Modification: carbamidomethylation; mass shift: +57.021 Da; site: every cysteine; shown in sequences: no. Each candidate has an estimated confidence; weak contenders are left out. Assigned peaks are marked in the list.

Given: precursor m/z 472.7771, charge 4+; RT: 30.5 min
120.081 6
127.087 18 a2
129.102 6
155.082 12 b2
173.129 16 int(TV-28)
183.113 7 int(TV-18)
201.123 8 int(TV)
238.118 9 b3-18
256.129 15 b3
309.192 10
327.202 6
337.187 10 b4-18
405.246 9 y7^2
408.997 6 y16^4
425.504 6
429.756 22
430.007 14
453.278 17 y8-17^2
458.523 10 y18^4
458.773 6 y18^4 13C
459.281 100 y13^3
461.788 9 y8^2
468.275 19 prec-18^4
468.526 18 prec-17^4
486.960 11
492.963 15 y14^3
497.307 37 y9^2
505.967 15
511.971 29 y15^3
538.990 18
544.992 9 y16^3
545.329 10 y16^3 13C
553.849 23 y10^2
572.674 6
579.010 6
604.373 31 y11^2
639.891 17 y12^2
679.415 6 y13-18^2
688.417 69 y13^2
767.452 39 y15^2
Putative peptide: GPTVGTPATLALPARGRPR, 0.99
Formula: C82H142N28O23 | Share of listed intensity explained: 82% | Bond coverage: 12 of 18 | Observed mass: 1887.079 Da

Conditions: The experiment used HCD for fragmentation. Material: synthetic peptides.